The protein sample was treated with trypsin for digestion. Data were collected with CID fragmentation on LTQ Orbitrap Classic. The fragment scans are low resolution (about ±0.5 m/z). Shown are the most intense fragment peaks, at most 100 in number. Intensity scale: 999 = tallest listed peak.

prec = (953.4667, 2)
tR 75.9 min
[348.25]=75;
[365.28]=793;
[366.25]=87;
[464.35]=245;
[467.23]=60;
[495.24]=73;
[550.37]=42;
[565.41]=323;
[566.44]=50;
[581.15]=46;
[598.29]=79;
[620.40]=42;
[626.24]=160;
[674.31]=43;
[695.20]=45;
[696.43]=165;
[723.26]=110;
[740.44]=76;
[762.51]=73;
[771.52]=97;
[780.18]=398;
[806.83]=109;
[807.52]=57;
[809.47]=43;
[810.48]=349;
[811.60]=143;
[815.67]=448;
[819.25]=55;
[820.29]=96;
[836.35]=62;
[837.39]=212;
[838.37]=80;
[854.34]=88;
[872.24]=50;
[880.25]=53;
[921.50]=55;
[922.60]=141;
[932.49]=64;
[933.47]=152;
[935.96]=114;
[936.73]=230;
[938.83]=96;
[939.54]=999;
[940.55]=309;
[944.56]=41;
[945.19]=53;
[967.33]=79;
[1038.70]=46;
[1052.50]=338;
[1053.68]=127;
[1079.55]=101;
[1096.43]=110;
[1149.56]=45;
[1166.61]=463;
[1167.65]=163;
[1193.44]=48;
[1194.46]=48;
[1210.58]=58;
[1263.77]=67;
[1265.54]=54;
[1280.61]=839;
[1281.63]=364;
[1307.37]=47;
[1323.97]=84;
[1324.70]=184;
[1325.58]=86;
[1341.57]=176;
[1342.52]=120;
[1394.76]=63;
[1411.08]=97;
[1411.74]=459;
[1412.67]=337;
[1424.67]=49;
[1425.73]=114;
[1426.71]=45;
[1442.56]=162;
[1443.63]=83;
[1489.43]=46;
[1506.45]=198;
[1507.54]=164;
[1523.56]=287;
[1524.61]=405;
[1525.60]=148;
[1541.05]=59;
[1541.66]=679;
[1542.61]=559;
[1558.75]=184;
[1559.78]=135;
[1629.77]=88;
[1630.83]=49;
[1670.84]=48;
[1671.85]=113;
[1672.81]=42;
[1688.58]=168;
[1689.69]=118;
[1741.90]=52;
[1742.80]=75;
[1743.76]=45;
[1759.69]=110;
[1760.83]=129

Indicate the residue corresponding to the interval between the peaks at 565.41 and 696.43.
The peaks are 131.02 apart, matching methionine (M) with residue mass 131.04.

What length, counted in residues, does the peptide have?
Number of residues: 16.

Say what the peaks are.
365.28 = y3 +FAK | 464.35 = y4 +V | 565.41 = y5 +T | 696.43 = y6 +M | 810.48 = y7 +N | 939.54 = y8 +E | 1052.50 = y9 +I | 1166.61 = y10 +N | 1280.61 = y11 +N | 1411.74 = y12 +M | 1558.75 = y13 +F | 780.18 = y13^2 | 1629.77 = y14 +A | 815.67 = y14^2 | 495.24 = b4 | 626.24 = b5 +M | 740.44 = b6 +N | 854.34 = b7 +N | 1096.43 = b9 +IE | 1210.58 = b10 +N | 1341.57 = b11 +M | 1442.56 = b12 +T | 1541.66 = b13 +V | 1759.69 = b15 +FA | 921.50 = y8-18 | 1149.56 = y10-17 | 1394.76 = y12-17 | 723.26 = b6-17 | 836.35 = b7-18 | 837.39 = b7-17 | 1079.55 = b9-17 | 1424.67 = b12-18 | 1425.73 = b12-17 | 1670.84 = b14-18 | 1671.85 = b14-17 | 1741.90 = b15-18 | 467.23 = a4 | 598.29 = a5 | 944.56 = precursor-18^2 | 366.25 = y3+i | 566.44 = y5+i | 811.60 = y7+i | 838.37 = b7-17+i | 940.55 = y8+i | 1053.68 = y9+i | 1167.65 = y10+i | 1281.63 = y11+i | 1342.52 = b11+i | 1412.67 = y12+i | 1426.71 = b12-17+i | 1443.63 = b12+i | 1542.61 = b13+i | 1559.78 = y13+i | 1630.83 = y14+i | 1672.81 = b14-17+i | 1760.83 = b15+i

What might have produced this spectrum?
YLAFMNNIENMTVFAK
Reliability: 99%

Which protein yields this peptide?
Rubrerythrin (rbr, A0A0P0FUT1), residues 136 to 151.